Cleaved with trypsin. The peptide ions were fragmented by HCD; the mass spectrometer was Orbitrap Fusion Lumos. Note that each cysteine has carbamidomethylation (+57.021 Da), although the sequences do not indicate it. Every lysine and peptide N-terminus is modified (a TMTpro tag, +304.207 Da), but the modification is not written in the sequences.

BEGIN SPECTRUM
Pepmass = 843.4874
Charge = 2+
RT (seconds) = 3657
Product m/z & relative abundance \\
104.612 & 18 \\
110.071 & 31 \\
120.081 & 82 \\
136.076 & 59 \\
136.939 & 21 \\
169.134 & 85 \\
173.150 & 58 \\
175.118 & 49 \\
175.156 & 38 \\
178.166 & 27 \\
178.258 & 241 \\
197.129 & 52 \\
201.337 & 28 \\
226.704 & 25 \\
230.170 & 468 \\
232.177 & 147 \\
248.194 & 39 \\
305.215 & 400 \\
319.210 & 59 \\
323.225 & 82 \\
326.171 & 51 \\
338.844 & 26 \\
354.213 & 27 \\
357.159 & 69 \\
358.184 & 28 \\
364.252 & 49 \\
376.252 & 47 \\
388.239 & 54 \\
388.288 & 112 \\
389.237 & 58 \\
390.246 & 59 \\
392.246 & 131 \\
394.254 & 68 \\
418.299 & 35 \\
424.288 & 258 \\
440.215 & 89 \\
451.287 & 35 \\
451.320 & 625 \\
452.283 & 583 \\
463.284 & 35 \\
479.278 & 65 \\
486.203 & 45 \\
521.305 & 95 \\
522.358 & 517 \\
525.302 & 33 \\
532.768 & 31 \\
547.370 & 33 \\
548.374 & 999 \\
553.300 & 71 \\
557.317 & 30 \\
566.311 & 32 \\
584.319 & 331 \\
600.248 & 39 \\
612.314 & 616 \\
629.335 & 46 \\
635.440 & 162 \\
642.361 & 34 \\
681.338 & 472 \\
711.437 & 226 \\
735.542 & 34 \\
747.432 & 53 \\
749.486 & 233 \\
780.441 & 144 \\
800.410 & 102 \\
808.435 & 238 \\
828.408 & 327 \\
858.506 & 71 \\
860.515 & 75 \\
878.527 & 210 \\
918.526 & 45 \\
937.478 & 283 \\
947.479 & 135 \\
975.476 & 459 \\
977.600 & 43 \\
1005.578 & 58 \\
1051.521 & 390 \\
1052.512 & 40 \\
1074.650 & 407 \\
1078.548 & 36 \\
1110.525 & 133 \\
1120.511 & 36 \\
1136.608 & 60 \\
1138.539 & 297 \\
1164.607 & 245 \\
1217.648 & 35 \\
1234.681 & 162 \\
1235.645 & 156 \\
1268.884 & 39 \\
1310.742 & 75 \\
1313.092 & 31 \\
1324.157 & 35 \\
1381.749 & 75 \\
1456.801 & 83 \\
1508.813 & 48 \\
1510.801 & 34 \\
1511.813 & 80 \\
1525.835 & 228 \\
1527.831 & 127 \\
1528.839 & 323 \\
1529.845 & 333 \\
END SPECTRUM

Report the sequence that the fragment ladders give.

For the precursor at m/z 843.4874 in charge state 2+, the neutral mass is 1684.960 Da.

y series (read from the C-terminus; start 19.018, water plus a proton):
y1 451.320: +432.302 = K(+304.21)
y2 522.358: +71.038 = A
y3 635.440: +113.082 = L/I
y4 749.486: +114.046 = N
y5 878.527: +129.041 = E
y6 977.600: +99.073 = V
y7 1074.650: +97.050 = P
y8 1234.681: +160.031 = C(+57.02)
Going from the last y ion to the whole peptide (MH+): 451.29 = F with the terminal +304.21

b ladder from the N-terminus, baseline proton = 1.007:
b1 452.283: +451.276 = F with the terminal +304.21
b2 612.314: +160.031 = C(+57.02)
b4 808.435: +196.121 = possibly P + V (order not shown)
b5 937.478: +129.043 = E
b6 1051.521: +114.043 = N
b7 1164.607: +113.086 = L/I
b8 1235.645: +71.038 = A
The last b ion falls 432.31 short of MH+ minus water, which corresponds to K(+304.21)

The matching sequence is FCPVENIAK, which has a calculated mass of 1684.947 Da. The masses do not tell L from I, so that choice is not read from the ladders.

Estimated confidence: 90%
Fragment ions:
120.08	imm. F
305.22	whole tag
326.17	int PVE
357.16	int CPV
424.29	a1
440.22	int PVEN
451.32	y1
452.28	b1
486.20	int CPVE
522.36	y2
553.30	int PVENI
584.32	a2
612.31	b2
635.44	y3
749.49	y4
780.44	a4
808.44	b4
860.52	y5-H2O
878.53	y5
937.48	b5
977.60	y6
1051.52	b6
1074.65	y7
1136.61	a7
1164.61	b7
1234.68	y8
1235.65	b8
Looks chimeric with: SSSDFFYPK (2+), giving b2 479.28, y2 548.37, b3 566.31, b4 681.34, y3 711.44, b5 828.41, y4 858.51, b6 975.48, y5 1005.58, b7 1138.54